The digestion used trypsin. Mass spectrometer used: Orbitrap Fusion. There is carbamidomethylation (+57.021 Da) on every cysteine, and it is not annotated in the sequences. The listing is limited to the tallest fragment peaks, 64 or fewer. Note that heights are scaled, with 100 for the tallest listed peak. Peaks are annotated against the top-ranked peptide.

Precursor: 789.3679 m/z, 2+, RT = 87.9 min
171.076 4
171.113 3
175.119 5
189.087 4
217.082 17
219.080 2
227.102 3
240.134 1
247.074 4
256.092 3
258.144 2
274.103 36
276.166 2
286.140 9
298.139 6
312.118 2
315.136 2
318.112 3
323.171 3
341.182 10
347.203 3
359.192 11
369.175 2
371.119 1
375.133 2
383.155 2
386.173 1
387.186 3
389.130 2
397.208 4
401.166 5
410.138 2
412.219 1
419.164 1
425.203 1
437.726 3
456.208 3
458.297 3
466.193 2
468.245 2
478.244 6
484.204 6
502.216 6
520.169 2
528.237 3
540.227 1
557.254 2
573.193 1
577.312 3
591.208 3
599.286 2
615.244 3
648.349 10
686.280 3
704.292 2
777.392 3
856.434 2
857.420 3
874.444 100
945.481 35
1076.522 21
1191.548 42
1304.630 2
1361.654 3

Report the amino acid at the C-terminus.
R, arginine.

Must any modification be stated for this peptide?
No modification to report.

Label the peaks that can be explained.
171.11,int GI
175.12,y1
189.09,a2
217.08,b2
219.08,int DM-28
227.10,int PE
247.07,int DM
256.09,b3-18
274.10,b3
276.17,y2
286.14,int DGI
298.14,int APE
318.11,int DMA
347.20,y3
359.19,a4
369.18,b4-18
387.19,b4
397.21,int PEAV
401.17,int DGID
437.73,y8(2+)
478.24,y4
484.20,b5-18
502.22,b5
577.31,y5
599.29,int PEAVMA
615.24,b6-18
648.35,y6
686.28,b7-18
704.29,b7
777.39,y7
856.43,y8-18
857.42,y8-17
874.44,y8
945.48,y9
1076.52,y10
1191.55,y11
1304.63,y12
1361.65,y13

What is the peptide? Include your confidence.
TDGIDMAPEAVMATR - high, 99%

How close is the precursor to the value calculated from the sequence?
The calculated m/z equals 789.3685; accordingly, the error equals -0.8 ppm.